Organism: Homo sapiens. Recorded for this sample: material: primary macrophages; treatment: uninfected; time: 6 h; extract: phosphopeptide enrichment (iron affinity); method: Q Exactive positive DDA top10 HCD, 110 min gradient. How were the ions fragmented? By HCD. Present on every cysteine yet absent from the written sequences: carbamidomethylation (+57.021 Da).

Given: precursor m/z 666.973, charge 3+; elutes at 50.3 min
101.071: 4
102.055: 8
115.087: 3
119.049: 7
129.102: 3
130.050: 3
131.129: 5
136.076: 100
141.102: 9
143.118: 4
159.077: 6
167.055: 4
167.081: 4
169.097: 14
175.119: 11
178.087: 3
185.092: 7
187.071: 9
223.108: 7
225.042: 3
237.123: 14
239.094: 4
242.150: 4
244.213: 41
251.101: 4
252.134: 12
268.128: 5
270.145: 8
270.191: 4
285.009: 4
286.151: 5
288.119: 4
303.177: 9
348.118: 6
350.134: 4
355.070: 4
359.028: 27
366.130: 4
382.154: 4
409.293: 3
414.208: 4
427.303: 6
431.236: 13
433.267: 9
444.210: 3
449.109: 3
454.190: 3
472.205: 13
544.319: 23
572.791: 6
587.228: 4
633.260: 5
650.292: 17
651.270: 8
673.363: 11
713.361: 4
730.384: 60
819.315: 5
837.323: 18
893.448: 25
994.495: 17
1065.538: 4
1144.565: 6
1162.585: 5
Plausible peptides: {"YSDPSTGEPATYGELQQR": "secure"}
Modified residues: none | Calculated mass: 1997.8967 Da | Explained intensity: 69% | Bond coverage: 12 of 17 | Species: Homo sapiens | Stretches of unproven order: Y1-S2, P4-E8
Fragment matches:
mz,ion
101.071,imm. Q
102.055,imm. E
136.076,imm. Y
141.102,internal PA-CO
159.077,internal TG
167.081,internal PS-H2O
169.097,internal PA
175.119,y1
185.092,internal PS
187.071,internal GE
223.108,a2
242.150,internal LQ
251.101,b2
252.134,internal PAT-H2O
270.145,internal PAT
286.151,y2-NH3
288.119,internal TGE
303.177,y2
348.118,b3-H2O
350.134,internal YGE
366.130,b3
414.208,y3-NH3
431.236,y3
472.205,internal PSTGE
544.319,y4
572.791,y10-H2O 2+
673.363,y5
713.361,y6-NH3
730.384,y6
819.315,b8-H2O
837.323,b8
893.448,y7
994.495,y8
1065.538,y9
1144.565,y10-H2O
1162.585,y10